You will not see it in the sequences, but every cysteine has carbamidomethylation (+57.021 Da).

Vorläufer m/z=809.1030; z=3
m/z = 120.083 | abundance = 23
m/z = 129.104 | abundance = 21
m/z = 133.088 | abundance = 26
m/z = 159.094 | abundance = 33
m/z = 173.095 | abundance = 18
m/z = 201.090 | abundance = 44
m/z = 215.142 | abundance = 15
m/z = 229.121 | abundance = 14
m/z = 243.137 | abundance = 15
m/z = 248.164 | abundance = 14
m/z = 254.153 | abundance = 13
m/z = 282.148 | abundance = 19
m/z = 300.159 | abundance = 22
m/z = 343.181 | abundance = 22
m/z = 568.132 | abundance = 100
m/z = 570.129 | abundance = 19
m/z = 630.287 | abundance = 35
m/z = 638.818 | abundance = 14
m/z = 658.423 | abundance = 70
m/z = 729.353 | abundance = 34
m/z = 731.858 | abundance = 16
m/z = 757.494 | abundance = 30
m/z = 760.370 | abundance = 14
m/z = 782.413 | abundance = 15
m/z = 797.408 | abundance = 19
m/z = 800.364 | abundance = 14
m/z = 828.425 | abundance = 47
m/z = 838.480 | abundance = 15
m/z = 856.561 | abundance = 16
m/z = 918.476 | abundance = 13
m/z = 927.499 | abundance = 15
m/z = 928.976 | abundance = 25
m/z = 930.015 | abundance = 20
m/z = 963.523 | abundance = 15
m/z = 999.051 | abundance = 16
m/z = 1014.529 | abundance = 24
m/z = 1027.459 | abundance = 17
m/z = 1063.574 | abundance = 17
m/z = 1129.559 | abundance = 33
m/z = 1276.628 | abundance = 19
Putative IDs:
1. EAVEASYAAGKTDEFVVPTVITK (90%)
Modified residues: none; Elemental formula: C109H173N25O37; Calculated mass: 2424.2424 Da; Precursor mass error: +18.4 ppm; Explained intensity: 35%; Backbone bonds with an ion: 9 of 22
Matched peaks: 120.083: immonium F | 129.104: y1-H2O+ | 173.095: a2+ | 201.090: b2+ | 248.164: y2+ | 282.148: b3-H2O+ | 300.159: b3+ | 658.423: y6+ | 757.494: y7+ | 838.480: y16++ | 856.561: y8+ | 963.523: y18++ | 999.051: y19++ | 1063.574: y20++
Probable second peptide in the scan: VGWFDSVVVSHACR/2 at m/z 809.91, with 343.181: b3+ | 630.287: y5+ | 729.353: y6+ | 828.425: y7+ | 927.499: y8+ | 1014.529: y9+ | 1129.559: y10+ | 1276.628: y11+

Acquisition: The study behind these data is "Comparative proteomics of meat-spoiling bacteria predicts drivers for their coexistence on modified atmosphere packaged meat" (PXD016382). The sample: material: bacterial cells; medium: meat simulation medium; time: exponential growth phase. Proteins were proteolysed with trypsin. The fragmentation method was HCD, and the measurements were made on Q Exactive HF-X.